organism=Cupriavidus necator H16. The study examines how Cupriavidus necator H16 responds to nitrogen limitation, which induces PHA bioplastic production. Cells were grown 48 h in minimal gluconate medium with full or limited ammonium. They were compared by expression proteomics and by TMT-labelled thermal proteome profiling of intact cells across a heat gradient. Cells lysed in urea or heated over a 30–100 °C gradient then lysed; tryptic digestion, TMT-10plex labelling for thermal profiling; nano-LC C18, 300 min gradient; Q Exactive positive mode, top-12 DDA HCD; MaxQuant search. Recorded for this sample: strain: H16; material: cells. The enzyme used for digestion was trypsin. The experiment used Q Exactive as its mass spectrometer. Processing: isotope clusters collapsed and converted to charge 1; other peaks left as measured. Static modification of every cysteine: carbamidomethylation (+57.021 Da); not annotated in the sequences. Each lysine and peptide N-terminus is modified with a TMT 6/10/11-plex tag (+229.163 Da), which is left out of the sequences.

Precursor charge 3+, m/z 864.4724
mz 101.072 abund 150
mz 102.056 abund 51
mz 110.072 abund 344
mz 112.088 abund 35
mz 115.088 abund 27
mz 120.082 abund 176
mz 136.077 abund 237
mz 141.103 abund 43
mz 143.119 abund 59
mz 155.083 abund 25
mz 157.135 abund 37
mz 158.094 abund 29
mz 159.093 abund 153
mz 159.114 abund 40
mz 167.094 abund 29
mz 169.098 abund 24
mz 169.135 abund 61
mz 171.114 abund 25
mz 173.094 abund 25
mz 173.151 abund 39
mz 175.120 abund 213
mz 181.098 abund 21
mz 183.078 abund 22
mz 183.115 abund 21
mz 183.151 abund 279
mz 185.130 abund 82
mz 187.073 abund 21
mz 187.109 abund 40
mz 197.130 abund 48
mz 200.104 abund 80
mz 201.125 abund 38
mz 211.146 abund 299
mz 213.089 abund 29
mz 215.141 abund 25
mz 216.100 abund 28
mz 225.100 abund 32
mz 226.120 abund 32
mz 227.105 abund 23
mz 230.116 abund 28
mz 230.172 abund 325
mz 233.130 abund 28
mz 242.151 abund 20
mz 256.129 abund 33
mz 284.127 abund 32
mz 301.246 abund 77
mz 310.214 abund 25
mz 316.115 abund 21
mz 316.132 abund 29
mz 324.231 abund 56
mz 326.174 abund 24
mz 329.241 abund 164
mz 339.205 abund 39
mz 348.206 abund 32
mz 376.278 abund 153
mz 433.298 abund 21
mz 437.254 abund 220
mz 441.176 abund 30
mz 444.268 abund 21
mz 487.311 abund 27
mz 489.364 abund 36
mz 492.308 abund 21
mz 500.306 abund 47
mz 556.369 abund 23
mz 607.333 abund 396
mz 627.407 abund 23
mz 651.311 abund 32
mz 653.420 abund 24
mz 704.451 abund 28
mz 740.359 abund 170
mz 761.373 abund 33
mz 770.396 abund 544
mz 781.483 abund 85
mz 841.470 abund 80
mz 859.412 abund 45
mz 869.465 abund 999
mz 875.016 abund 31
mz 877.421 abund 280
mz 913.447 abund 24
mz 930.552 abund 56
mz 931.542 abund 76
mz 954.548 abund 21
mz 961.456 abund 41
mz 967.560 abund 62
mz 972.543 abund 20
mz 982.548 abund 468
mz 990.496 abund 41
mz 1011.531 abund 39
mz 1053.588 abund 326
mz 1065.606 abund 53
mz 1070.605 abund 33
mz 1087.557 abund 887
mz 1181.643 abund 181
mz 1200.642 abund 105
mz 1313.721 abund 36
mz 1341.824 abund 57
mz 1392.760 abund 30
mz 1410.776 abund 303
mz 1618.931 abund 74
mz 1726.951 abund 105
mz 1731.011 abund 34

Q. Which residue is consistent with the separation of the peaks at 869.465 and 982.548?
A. Between the peaks lies a gap of 113.083, matching leucine or isoleucine (L/I), for which the residue mass is 113.084.

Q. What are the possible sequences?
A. VYDYVLAQPLLPLHSTDYVR (near certain, 99%)

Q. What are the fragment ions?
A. 175.120 is y1, 437.254 is y3, 740.359 is y6, 877.421 is y7, 990.496 is y8, 1087.557 is y9, 1200.642 is y10, 1313.721 is y11, 1410.776 is y12, 329.241 is b1, 492.308 is b2, 607.333 is b3, 770.396 is b4, 869.465 is b5, 982.548 is b6, 1053.588 is b7, 1181.643 is b8, 158.094 is y1-17, 859.412 is y7-18, 1392.760 is y12-18, 301.246 is a1, 841.470 is a5, 954.548 is a6, 157.135 is int LA-28, 183.151 is int PL-28, 185.130 is int LA, 200.104 is int AQ, 211.146 is int PL, 225.100 is int HS, 226.120 is int QP, 324.231 is int PLL, 339.205 is int QPL, 348.206 is int PLH, 441.176 is int HSTD, 651.311 is int PLHSTD, 101.072 is imm(Q), 110.072 is imm(H), 112.088 is imm(R-17), 136.077 is imm(Y), 230.172 is cleaved tag